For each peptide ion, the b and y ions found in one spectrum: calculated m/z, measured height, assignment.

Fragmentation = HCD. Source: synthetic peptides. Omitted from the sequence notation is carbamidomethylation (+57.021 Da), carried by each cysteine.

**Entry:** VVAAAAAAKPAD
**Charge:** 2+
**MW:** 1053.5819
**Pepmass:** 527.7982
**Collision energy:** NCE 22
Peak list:
134.045|0.06 [y1]
199.144|1.00 [b2]
270.181|0.55 [b3]
302.135|0.56 [y3]
341.218|0.51 [b4]
357.693|0.06 [y8++]
377.235|0.01 [b9++]
393.211|0.03 [y9++]
412.255|0.52 [b5]
425.761|0.04 [b10++]
428.730|0.20 [y10++]
430.230|0.29 [y4]
461.279|0.05 [b11++]
478.264|0.04 [y11++]
483.293|0.35 [b6]
501.267|0.41 [y5]
554.330|0.24 [b7]
572.304|0.52 [y6]
625.367|0.19 [b8]
643.341|0.62 [y7]
714.378|0.42 [y8]
753.462|0.09 [b9]
785.415|0.22 [y9]
856.452|0.64 [y10]
921.552|0.03 [b11]
955.521|0.02 [y11]
END

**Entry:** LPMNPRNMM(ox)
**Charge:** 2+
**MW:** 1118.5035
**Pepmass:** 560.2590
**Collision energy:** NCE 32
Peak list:
166.053|0.32 [y1]
211.144|0.23 [b2]
297.094|0.04 [y2]
332.649|0.01 [y5++]
342.185|0.04 [b3]
389.670|0.01 [y6++]
411.137|0.01 [y3]
455.191|0.02 [y7++]
456.228|0.09 [b4]
477.736|0.03 [b8++]
503.717|1.00 [y8++]
567.238|0.02 [y4]
664.291|0.85 [y5]
778.333|0.81 [y6]
823.424|0.02 [b7]
909.374|0.74 [y7]
954.465|0.03 [b8]
1006.427|0.29 [y8]
END

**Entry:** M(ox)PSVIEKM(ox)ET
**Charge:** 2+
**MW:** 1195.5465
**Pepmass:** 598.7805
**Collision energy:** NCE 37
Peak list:
120.066|0.29 [y1]
245.095|1.00 [b2]
332.127|0.22 [b3]
396.144|0.35 [y3]
431.196|0.12 [b4]
524.238|0.51 [y4]
525.263|0.17 [y9++]
544.280|0.11 [b5]
653.281|0.40 [y5]
673.323|0.17 [b6]
766.365|0.43 [y6]
801.417|0.21 [b7]
865.434|0.12 [y7]
952.466|0.15 [y8]
1049.518|0.08 [y9]
END

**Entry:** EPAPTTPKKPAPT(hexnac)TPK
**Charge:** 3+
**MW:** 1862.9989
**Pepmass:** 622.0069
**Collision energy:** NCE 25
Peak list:
227.103|0.09 [b2]
244.166|0.10 [y2]
298.140|0.09 [b3]
373.700|0.07 [y5++]
457.745|0.71 [y7++]
634.366|0.27 [y10++]
684.890|0.06 [y11++]
746.393|0.40 [y5]
783.940|1.00 [y13++]
817.430|0.09 [y6]
819.459|0.37 [y14++]
914.483|0.36 [y7]
950.531|0.09 [b9]
END

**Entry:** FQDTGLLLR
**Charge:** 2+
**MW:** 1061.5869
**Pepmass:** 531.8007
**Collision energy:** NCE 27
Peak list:
175.119|0.04 [y1]
276.134|0.42 [b2]
288.203|0.05 [y2]
391.161|0.10 [b3]
401.287|0.08 [y3]
458.267|0.08 [y8++]
492.209|0.02 [b4]
514.371|0.03 [y4]
571.393|0.15 [y5]
672.440|0.21 [y6]
787.467|1.00 [y7]
915.526|0.06 [y8]
END

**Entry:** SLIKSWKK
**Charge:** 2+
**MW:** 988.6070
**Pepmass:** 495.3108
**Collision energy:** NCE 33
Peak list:
147.113|0.76 [y1]
201.123|0.76 [b2]
275.208|0.21 [y2]
314.207|0.11 [b3]
338.711|0.09 [y5++]
395.253|0.26 [y6++]
442.302|0.06 [b4]
451.795|0.11 [y7++]
461.287|0.17 [y3]
529.334|0.19 [b5]
548.319|0.71 [y4]
676.414|1.00 [y5]
715.414|0.06 [b6]
789.498|0.88 [y6]
843.509|0.07 [b7]
END

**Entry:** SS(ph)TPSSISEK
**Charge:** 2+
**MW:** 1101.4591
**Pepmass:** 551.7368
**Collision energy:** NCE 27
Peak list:
147.113|0.03 [y1]
255.038|0.04 [b2]
276.155|0.01 [y2]
363.187|0.08 [y3]
374.198|0.34 [y7++]
424.722|0.03 [y8++]
476.271|0.02 [y4]
563.304|0.04 [y5]
650.336|0.08 [y6]
747.388|1.00 [y7]
848.436|0.06 [y8]
END

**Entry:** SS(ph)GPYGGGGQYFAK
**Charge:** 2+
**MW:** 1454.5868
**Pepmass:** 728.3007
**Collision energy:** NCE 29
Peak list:
147.113|0.04 [y1]
218.150|0.07 [y2]
255.038|0.03 [b2]
312.059|0.01 [b3]
365.218|0.05 [y3]
524.248|0.02 [y10++]
528.282|0.04 [y4]
572.775|1.00 [y11++]
601.285|0.08 [y12++]
713.362|0.04 [y6]
770.383|0.08 [y7]
827.405|0.19 [y8]
884.426|0.51 [y9]
1047.489|0.15 [y10]
1144.542|0.19 [y11]
END

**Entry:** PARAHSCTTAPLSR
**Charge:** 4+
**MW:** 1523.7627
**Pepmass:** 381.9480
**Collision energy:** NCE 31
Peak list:
169.097|0.05 [b2]
175.119|0.19 [y1]
236.648|0.61 [y4++]
262.151|0.41 [y2]
267.151|0.12 [b5++]
310.667|0.18 [b6++]
325.198|0.02 [b3]
328.156|0.02 [b9+++]
375.235|0.58 [y3]
377.185|0.07 [y10+++]
390.682|0.27 [b7++]
441.206|0.16 [b8++]
472.288|1.00 [y4]
491.730|0.09 [b9++]
527.248|0.03 [b10++]
533.294|0.21 [b5]
543.325|0.07 [y5]
620.326|0.10 [b6]
END

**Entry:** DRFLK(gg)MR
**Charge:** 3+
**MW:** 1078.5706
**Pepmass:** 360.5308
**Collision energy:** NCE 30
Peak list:
175.119|0.37 [y1]
272.135|0.38 [b2]
306.159|1.00 [y2]
419.204|0.53 [b3]
482.779|0.02 [y6++]
532.288|0.25 [b4]
548.297|0.15 [y3]
661.381|0.02 [y4]
808.450|0.01 [y5]
END

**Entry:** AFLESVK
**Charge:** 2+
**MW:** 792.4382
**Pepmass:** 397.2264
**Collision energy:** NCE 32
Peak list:
147.113|0.29 [y1]
219.113|0.24 [b2]
246.181|0.16 [y2]
288.174|0.01 [y5++]
333.213|0.45 [y3]
361.708|0.02 [y6++]
462.256|0.38 [y4]
575.340|1.00 [y5]
722.408|0.16 [y6]
END

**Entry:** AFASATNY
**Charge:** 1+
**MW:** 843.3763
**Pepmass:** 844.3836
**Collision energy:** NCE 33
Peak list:
182.081|0.06 [y1]
219.113|1.00 [b2]
290.150|0.58 [b3]
296.124|0.37 [y2]
377.182|0.34 [b4]
397.172|0.18 [y3]
448.219|0.16 [b5]
468.209|0.05 [y4]
549.267|0.09 [b6]
555.241|0.03 [y5]
663.310|0.03 [b7]
END

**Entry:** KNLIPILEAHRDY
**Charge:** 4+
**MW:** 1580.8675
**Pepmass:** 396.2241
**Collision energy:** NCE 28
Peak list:
182.081|0.28 [y1]
243.145|0.08 [b2]
295.638|0.04 [y4++]
331.156|0.11 [y5++]
356.229|0.76 [b3]
371.861|0.41 [y9+++]
452.220|0.39 [y7++]
453.209|0.08 [y3]
469.313|0.22 [b4]
508.762|0.22 [y8++]
557.288|1.00 [y9++]
566.366|0.08 [b5]
590.268|0.13 [y4]
661.305|0.22 [y5]
790.348|0.24 [y6]
903.432|0.43 [y7]
1016.516|0.06 [y8]
END